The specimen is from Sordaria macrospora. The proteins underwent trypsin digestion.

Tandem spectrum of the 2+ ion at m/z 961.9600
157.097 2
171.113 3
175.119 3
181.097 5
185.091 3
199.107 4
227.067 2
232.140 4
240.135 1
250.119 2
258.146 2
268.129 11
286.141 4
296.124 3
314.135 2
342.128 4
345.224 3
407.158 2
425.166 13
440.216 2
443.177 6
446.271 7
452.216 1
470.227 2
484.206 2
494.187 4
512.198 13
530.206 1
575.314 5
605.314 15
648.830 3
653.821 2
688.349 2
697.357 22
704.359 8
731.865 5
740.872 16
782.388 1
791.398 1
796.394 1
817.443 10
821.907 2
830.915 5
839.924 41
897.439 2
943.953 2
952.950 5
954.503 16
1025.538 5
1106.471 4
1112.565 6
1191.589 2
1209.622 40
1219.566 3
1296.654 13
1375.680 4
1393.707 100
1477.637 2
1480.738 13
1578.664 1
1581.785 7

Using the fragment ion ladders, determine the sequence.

At charge 2+, a precursor m/z of 961.9600 gives a neutral mass of 1921.905 Da.

The y ladder begins at 19.018 (water plus a proton) and is read from the C-terminus:
y1 175.119: +156.101 = R
y2 232.140: +57.021 = G
y3 345.224: +113.084 = L/I
y4 446.271: +101.047 = T
y5 575.314: +129.043 = E
y6 704.359: +129.045 = E
y7 817.443: +113.084 = L/I
y8 954.503: +137.060 = H
y9 1025.538: +71.035 = A
y10 1112.565: +87.027 = S
y11 1209.622: +97.057 = P
y12 1296.654: +87.032 = S
y13 1393.707: +97.053 = P
y14 1480.738: +87.031 = S
y15 1581.785: +101.047 = T
MH+ minus the last y ion: 341.13 = unidentified residues

b series from the N-terminal end, starting value H+ (1.007):
b? 342.128: +341.121 = unidentified residues
b? 443.177: +101.049 = T
b? 530.206: +87.029 = S
b? 1106.471: +576.265 = unidentified residues
b? 1219.566: +113.095 = L/I
b? 1477.637: +258.071 = tentatively E + E

What the steps support is <341.121>TSPSPSAHLEETLGR; they leave the rest open. I and L are not distinguished.

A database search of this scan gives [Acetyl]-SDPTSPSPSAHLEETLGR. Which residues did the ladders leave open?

341.121: [Acetyl]-SDP, 341.122 by calculation
Whole peptide: calculated 1921.902 Da, measured 1921.905.

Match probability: 99%
Fragment assignments: 1393.707 = y13+, 839.924 = y16++, 1209.622 = y11+, 697.357 = y13++, 740.872 = y14++, 954.503 = y8+, 605.314 = y11++, 425.166 = b4-H2O+, 1296.654 = y12+, 1480.738 = y14+, 512.198 = b5-H2O+, 268.129 = internal PTS-H2O, 817.443 = y7+, 704.359 = y6+, 446.271 = y4+, 1581.785 = y15+, 443.177 = b4+, 1112.565 = y10+, 830.915 = y16-H2O++, 1025.538 = y9+, 575.314 = y5+, 731.865 = y14-H2O++, 181.097 = internal PT-H2O, 952.950 = parent-H2O++, 286.141 = internal PTS, 199.107 = internal PT, 1106.471 = b11+, 342.128 = b3+, 232.140 = y2+, 1219.566 = b12+, 171.113 = internal LG, 648.830 = y12++, 345.224 = y3+, 185.091 = internal SP, 175.119 = y1+, 470.227 = internal PTSPS, 1477.637 = b14+, 688.349 = y13-H2O++, 314.135 = a3+, 897.439 = y17++, 227.067 = b2-H2O+, 157.097 = internal SP-CO, 440.216 = internal PSPSA, 782.388 = y15-H2O++, 530.206 = b5+, 791.398 = y15++